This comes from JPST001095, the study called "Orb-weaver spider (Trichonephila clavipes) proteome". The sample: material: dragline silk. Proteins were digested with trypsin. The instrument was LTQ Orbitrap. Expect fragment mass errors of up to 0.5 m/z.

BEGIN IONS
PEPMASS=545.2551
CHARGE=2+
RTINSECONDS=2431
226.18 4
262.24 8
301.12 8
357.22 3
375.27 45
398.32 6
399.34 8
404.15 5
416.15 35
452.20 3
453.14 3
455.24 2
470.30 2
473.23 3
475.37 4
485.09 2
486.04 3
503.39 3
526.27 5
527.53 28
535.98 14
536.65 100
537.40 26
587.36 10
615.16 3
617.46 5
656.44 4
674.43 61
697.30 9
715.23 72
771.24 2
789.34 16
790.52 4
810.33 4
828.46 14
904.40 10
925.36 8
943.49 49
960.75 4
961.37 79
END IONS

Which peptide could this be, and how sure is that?
KGDDSPDLDK (secure, 99%)

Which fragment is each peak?
y(2)+: 262.24
b(3)+: 301.12
y(3)-H2O+: 357.22
y(3)+: 375.27
b(4)-H2O+: 398.32
b(4)-NH3+: 399.34
b(4)+: 416.15
y(4)-NH3+: 473.23
b(5)-H2O+: 485.09
b(5)+: 503.39
precursor-H2O++: 536.65
y(5)+: 587.36
y(6)-H2O+: 656.44
y(6)+: 674.43
b(7)-H2O+: 697.30
b(7)+: 715.23
y(7)-H2O+: 771.24
y(7)+: 789.34
y(7)+ M+1: 790.52
b(8)-H2O+: 810.33
b(8)+: 828.46
y(8)+: 904.40
b(9)-H2O+: 925.36
b(9)+: 943.49
y(9)+: 961.37

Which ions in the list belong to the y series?
y2, y3, y5, y6, y7, y8 and y9.

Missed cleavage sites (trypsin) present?
The missed-cleavage count is 1, with no cut after K1.

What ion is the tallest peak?
The identity of the m/z 536.65 peak is precursor-H2O++: the whole peptide after loss of water.

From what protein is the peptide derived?
Uncharacterized protein (TNCV_844411, A0A8X7BLG6), residues 1293 to 1302.